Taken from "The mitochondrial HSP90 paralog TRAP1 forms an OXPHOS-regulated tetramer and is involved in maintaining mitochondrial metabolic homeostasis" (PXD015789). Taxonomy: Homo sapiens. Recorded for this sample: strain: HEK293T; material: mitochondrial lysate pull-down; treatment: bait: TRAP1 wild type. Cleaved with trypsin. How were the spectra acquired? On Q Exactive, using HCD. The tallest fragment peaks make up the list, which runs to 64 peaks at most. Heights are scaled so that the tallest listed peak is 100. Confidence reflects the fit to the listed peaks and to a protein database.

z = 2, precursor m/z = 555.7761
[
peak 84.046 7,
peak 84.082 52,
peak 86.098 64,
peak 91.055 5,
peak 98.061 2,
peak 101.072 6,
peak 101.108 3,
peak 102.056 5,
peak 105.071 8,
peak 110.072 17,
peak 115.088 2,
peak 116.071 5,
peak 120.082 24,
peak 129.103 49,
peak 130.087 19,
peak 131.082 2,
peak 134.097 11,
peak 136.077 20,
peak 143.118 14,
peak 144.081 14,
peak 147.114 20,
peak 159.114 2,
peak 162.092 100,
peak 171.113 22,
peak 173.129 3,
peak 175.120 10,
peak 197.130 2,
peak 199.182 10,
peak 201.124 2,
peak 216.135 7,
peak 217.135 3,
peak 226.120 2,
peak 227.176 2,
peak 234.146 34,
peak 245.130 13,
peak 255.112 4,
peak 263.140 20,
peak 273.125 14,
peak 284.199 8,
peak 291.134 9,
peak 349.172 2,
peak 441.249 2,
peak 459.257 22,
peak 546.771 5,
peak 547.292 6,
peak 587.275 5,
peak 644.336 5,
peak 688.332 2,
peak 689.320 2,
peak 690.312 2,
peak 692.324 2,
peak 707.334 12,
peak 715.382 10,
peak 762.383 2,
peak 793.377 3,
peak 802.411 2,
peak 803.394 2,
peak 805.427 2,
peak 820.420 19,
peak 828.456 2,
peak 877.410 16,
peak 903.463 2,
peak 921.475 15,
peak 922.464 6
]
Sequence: (+42.01)-FTISRDDSK
Conf.: 45%
Close rivals: (+42.01)-FTLSRDDSK, probability 45%
Peaks accounted for, assuming the first: 84.08 (Imm-K-NH3), 86.10 (Imm-L/I), 101.11 (Imm-K), 120.08 (Imm-F), 129.10 (y(1)-H2O), 130.09 (y(1)-NH3), 147.11 (y(1)), 162.09 (a(1)), 173.13 (IS-CO internal), 201.12 (IS internal), 216.14 (y(2)-H2O), 234.15 (y(2)), 263.14 (a(2)), 273.13 (b(2)-H2O), 291.13 (b(2)), 349.17 (y(3)), 546.77 (precursor-H2O++), 689.32 (y(6)-H2O), 690.31 (y(6)-NH3), 707.33 (y(6)), 762.38 (b(6)), 802.41 (y(7)-H2O), 803.39 (y(7)-NH3), 820.42 (y(7)), 877.41 (b(7)), 903.46 (y(8)-H2O), 921.48 (y(8))